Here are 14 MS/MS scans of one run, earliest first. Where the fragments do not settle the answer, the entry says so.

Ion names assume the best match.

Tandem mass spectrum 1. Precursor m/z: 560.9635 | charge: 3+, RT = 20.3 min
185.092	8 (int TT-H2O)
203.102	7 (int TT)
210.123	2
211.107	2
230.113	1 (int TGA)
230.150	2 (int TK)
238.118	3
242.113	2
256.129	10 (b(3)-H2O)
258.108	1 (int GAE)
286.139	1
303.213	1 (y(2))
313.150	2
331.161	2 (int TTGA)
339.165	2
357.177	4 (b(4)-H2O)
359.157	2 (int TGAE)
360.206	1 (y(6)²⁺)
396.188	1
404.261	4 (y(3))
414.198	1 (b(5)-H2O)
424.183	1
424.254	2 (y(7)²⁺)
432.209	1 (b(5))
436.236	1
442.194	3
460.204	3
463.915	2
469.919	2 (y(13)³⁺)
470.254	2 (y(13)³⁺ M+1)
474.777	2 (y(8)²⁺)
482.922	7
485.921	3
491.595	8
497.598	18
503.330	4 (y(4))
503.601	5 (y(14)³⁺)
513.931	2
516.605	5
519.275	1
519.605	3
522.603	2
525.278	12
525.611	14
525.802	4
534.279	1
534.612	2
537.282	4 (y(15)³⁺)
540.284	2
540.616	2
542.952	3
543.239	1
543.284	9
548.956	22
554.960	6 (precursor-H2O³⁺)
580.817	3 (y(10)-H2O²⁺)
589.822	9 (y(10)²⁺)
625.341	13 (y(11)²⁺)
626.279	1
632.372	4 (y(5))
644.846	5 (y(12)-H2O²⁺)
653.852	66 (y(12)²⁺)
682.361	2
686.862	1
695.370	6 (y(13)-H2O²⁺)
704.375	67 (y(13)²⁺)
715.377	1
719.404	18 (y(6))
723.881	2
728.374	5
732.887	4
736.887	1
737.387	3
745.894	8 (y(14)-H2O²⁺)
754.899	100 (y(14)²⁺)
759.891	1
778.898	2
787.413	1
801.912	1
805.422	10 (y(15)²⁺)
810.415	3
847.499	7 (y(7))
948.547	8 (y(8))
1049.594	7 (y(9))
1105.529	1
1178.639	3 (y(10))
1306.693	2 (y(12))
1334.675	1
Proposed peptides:
* ATTTGAETTKSEVTKR - 0.99

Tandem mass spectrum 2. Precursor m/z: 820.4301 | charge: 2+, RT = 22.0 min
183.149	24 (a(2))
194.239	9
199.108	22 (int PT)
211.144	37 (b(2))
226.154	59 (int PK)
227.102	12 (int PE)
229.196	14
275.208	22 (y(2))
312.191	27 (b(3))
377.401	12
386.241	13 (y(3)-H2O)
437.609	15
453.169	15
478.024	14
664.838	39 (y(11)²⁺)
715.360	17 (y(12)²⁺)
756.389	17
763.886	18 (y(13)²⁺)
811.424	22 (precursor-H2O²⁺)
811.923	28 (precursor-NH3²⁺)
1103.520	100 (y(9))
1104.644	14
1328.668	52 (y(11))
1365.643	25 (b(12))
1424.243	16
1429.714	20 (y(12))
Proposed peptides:
* LPTPKPEEQSEEKK - 0.90

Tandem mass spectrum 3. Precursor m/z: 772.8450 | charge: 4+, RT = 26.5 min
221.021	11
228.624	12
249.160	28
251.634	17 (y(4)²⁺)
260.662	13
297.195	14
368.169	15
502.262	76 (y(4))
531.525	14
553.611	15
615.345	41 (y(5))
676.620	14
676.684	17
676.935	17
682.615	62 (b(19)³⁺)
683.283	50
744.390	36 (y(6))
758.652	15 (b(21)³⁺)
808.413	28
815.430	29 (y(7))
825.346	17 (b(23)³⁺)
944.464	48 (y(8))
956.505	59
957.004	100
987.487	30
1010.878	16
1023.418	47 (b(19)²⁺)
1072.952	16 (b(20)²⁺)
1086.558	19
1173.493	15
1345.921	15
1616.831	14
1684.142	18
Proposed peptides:
* GSNHPASPHTNNRDNTDDDVEAELPTER - 0.60
* something unlisted - 0.40

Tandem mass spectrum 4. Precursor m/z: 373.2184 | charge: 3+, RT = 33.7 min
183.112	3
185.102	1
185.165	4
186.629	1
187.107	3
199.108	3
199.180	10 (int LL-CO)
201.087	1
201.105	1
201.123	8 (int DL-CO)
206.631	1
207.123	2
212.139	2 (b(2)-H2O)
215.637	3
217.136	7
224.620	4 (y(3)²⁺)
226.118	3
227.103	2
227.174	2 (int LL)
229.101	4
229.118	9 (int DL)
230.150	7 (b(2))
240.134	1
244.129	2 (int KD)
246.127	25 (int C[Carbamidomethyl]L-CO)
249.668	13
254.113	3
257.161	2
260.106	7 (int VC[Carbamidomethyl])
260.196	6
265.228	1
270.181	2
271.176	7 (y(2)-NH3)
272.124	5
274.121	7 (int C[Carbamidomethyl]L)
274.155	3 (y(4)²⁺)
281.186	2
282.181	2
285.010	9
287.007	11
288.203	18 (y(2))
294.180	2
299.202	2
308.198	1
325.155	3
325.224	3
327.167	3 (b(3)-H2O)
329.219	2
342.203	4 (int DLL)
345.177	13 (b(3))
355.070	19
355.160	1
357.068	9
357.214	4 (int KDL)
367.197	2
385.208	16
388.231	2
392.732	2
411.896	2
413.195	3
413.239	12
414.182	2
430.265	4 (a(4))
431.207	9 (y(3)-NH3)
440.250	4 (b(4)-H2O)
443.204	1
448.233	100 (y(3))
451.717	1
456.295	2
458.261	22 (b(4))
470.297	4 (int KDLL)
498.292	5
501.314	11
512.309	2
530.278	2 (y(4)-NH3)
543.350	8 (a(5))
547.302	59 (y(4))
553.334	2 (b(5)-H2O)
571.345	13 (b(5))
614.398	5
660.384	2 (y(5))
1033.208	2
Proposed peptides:
* TKDLLVC[Carbamidomethyl]LR - 0.99

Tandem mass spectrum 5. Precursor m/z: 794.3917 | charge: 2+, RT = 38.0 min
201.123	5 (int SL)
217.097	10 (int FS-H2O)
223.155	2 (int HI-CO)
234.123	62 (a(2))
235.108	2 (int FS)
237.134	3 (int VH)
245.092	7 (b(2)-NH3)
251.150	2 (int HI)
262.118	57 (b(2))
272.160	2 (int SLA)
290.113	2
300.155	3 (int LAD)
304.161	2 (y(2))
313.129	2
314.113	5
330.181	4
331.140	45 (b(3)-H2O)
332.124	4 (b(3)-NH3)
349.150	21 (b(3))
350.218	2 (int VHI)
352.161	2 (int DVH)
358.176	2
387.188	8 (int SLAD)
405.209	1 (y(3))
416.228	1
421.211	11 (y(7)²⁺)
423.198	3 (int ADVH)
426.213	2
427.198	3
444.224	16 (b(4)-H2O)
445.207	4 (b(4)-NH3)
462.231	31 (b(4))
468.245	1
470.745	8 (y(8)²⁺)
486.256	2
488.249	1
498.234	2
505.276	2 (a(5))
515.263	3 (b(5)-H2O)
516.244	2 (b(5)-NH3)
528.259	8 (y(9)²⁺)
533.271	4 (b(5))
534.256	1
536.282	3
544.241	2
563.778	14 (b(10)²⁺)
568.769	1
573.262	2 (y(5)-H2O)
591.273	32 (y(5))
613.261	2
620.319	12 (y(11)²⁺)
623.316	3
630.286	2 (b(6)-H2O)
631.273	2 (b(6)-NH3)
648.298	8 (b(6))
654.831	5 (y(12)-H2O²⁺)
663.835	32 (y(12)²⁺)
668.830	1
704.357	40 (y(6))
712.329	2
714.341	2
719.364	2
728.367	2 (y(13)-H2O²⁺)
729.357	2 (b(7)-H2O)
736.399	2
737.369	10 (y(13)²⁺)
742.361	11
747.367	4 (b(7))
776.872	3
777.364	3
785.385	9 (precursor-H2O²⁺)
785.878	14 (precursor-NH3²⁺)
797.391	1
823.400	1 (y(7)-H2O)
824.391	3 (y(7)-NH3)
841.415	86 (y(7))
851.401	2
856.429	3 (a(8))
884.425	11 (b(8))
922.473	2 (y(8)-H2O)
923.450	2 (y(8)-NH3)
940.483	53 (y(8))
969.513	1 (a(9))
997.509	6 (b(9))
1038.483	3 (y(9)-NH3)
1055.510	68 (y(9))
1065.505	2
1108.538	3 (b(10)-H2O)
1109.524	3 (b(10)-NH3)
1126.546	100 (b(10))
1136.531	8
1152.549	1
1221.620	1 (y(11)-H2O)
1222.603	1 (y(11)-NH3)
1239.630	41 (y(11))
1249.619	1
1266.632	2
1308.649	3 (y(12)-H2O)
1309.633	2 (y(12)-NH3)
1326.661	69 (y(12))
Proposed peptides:
* NFSLADVHIEGTER - 0.99

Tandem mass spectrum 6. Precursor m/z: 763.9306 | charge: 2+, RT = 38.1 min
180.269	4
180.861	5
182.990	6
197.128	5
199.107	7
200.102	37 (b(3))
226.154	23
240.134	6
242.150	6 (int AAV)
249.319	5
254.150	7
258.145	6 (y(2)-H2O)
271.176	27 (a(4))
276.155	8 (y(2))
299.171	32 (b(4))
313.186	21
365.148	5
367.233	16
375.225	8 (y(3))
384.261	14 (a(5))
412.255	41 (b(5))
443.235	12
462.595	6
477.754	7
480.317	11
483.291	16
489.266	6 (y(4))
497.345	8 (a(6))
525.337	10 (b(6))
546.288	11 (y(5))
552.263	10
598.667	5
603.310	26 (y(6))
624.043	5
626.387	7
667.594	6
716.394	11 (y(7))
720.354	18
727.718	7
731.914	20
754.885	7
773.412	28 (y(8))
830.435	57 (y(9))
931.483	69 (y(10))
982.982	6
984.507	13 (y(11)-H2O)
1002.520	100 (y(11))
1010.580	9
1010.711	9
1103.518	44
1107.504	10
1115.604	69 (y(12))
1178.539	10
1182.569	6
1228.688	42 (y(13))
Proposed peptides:
* GAAVLIATGGIGGNVEK - 0.99

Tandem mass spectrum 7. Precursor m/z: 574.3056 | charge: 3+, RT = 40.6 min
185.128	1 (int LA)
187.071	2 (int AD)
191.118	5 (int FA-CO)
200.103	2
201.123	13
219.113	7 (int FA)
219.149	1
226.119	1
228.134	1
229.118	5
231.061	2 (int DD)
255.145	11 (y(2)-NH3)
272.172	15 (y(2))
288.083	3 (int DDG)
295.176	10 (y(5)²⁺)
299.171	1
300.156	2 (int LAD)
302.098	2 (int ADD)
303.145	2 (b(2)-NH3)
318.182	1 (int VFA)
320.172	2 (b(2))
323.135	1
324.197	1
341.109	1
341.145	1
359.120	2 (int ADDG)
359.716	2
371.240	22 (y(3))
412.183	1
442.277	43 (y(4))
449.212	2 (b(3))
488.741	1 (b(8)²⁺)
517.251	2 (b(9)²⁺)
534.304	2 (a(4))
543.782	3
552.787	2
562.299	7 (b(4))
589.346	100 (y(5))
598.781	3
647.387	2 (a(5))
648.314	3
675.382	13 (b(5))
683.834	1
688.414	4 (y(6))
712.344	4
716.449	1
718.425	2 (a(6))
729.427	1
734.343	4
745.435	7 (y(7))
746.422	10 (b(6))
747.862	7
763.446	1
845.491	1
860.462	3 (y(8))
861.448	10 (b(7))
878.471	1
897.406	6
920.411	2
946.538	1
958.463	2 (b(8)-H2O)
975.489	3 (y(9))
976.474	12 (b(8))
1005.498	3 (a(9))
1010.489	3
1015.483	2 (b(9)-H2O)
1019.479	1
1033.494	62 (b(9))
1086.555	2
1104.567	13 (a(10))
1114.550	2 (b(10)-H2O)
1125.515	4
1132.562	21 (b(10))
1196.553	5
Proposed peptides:
* YRELLADDGVFAVPR - 0.99

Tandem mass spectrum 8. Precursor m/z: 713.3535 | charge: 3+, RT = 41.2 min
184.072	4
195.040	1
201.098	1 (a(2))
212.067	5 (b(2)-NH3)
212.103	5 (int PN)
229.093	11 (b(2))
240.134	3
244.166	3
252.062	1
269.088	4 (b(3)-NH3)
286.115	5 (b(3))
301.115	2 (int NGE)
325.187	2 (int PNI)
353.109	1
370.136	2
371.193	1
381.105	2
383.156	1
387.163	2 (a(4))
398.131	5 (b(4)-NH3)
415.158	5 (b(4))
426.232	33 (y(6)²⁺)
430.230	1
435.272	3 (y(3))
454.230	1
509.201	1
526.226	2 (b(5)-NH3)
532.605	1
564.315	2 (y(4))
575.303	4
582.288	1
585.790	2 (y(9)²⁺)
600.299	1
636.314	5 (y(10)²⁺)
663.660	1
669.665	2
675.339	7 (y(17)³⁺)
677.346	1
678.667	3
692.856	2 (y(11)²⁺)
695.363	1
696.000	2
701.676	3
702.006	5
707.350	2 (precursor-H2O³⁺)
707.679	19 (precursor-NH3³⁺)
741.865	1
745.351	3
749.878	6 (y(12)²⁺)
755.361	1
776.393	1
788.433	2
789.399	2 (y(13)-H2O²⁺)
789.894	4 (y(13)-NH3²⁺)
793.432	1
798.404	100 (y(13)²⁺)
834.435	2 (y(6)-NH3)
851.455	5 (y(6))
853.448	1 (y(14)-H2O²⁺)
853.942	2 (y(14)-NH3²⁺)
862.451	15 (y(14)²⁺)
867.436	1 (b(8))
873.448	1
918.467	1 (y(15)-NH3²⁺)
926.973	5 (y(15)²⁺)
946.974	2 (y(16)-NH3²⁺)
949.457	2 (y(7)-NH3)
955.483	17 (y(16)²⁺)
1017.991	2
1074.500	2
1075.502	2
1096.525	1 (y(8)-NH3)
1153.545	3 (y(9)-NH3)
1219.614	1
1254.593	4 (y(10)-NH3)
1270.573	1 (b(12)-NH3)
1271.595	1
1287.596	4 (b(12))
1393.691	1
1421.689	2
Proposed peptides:
* NNGEKPNITGFDMREFLR - 0.99

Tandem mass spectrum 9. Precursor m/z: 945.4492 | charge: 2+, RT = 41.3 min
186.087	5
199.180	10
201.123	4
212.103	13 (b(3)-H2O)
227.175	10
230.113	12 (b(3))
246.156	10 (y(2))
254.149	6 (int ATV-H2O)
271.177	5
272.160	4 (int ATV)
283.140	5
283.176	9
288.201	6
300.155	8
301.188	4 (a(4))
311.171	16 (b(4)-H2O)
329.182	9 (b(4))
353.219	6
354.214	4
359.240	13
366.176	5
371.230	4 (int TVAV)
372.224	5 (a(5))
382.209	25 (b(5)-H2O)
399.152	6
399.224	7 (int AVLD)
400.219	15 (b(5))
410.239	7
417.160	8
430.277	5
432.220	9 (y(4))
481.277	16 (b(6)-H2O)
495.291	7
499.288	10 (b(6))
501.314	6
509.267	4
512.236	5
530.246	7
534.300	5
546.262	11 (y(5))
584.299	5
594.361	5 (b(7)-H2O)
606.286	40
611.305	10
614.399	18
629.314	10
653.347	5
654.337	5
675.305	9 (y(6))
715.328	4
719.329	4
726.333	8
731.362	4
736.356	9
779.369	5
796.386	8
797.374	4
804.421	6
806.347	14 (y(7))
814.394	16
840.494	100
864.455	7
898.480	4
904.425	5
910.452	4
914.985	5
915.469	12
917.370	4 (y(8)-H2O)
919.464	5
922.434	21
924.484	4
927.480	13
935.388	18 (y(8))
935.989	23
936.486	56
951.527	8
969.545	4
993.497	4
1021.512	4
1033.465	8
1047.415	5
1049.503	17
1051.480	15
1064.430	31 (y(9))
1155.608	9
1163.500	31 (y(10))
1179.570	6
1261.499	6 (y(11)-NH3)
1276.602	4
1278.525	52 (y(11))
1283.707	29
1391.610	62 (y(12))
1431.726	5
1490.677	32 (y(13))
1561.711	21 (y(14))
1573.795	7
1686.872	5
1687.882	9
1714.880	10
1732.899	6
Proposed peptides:
* GATVAVLDVEEMENGEAR - 0.99

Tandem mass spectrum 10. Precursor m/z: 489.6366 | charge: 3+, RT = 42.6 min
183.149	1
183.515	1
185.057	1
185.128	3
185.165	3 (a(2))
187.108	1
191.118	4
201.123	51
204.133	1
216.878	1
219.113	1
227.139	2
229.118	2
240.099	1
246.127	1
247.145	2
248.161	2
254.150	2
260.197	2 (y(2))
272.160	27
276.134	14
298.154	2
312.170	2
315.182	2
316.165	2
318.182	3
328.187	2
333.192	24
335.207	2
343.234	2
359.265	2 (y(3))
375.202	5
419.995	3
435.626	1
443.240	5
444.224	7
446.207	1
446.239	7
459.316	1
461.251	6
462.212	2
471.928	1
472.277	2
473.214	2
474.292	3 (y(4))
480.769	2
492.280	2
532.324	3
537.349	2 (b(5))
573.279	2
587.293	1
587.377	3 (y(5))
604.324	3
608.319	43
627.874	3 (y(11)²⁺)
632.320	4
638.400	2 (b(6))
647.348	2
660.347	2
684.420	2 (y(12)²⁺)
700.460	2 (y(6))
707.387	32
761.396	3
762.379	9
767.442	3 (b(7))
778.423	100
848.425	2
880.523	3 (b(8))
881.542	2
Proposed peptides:
* VIRPATELLDVIK - 0.90
Looks chimeric with: SLAVFQWK (2+, m/z 489.77): b(2) 201.123, b(3) 272.160, y(2) 333.192, y(3) 461.251, y(4) 608.319, y(5) 707.387, y(6) 778.423

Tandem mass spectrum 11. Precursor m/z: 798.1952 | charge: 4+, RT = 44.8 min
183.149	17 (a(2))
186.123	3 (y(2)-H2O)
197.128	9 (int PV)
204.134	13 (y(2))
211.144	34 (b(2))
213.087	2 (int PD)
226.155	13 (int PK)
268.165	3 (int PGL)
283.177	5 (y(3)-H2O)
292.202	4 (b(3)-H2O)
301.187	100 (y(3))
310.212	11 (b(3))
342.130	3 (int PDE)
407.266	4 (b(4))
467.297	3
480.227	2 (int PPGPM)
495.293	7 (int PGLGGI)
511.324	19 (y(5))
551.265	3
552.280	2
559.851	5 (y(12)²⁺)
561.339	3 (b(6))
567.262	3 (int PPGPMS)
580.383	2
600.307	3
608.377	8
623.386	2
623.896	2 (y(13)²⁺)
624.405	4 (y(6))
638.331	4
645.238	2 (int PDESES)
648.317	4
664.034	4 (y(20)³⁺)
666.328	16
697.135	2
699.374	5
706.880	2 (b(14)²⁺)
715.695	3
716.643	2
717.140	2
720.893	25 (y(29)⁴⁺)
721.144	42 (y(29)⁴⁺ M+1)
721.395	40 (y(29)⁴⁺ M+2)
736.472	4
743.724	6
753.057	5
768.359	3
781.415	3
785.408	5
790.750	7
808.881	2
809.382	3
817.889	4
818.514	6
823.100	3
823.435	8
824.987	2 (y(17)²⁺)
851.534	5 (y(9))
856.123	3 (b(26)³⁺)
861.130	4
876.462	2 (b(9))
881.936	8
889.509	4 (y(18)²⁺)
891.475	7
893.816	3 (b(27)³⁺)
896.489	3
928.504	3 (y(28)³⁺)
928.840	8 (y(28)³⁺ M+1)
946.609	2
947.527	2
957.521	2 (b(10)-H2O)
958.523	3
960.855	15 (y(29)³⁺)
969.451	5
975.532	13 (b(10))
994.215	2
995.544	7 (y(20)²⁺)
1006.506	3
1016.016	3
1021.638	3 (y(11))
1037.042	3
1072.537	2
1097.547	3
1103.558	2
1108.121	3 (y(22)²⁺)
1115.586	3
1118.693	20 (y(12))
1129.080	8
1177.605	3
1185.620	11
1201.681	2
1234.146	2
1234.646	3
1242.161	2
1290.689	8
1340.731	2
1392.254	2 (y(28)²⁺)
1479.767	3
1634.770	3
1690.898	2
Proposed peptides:
* IPVPPGPMSVPKPDESESVKPGLGGIIPIPGK - 0.99

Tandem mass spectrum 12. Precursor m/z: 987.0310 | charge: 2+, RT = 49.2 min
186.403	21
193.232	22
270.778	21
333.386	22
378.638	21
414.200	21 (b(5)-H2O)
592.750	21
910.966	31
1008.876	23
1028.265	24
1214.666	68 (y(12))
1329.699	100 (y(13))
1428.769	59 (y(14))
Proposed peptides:
* LSGSSLVDGVEDAGTIALLR - 0.60
* something unlisted - 0.40

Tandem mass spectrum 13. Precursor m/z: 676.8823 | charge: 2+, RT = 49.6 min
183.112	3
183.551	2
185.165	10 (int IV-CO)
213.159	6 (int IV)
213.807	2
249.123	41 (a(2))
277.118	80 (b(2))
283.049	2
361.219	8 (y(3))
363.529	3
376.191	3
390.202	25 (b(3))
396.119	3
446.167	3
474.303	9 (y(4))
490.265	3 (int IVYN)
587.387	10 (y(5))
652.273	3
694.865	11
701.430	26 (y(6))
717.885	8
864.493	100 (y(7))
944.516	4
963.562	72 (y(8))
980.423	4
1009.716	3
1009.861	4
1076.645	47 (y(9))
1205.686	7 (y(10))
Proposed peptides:
* FEIVYNLLSVR - 0.99

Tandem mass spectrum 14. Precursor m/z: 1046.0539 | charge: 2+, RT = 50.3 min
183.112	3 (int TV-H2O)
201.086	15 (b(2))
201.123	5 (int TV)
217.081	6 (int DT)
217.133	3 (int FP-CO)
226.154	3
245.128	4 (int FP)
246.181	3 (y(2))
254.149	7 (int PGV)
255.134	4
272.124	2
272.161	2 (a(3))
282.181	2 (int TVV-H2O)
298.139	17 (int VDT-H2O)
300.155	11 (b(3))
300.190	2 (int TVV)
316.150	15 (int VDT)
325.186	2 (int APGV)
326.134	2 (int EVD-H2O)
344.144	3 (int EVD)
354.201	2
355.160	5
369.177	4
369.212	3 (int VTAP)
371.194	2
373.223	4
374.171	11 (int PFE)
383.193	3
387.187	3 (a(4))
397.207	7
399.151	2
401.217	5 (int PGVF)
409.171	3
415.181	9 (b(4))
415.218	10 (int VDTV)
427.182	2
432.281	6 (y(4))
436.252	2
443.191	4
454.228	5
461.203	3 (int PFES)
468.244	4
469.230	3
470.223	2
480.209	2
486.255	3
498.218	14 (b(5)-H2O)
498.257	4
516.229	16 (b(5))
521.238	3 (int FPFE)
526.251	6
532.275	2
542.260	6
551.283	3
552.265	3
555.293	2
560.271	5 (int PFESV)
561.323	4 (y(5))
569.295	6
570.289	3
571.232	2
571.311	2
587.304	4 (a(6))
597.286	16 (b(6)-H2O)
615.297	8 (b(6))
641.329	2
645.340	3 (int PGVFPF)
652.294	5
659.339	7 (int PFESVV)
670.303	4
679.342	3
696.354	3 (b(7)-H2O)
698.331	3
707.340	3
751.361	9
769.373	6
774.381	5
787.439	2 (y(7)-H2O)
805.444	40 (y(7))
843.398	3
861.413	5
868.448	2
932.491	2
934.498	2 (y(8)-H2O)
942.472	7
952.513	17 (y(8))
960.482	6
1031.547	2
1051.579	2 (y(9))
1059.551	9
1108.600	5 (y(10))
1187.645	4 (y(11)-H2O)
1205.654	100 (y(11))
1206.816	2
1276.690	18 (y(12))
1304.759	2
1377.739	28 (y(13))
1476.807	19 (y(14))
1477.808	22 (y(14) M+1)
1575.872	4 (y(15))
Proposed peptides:
* AEVDTVVTAPGVFPFESVVK - 0.99

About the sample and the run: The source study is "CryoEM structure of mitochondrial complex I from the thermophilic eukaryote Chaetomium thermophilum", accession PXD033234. Sample species: Thermochaetoides thermophila. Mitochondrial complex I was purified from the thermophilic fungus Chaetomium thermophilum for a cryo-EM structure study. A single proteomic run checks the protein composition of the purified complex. Sample conditions: material: purified mitochondrial complex I. Digest: trypsin. Instrument and fragmentation method: Orbitrap Fusion Lumos, HCD.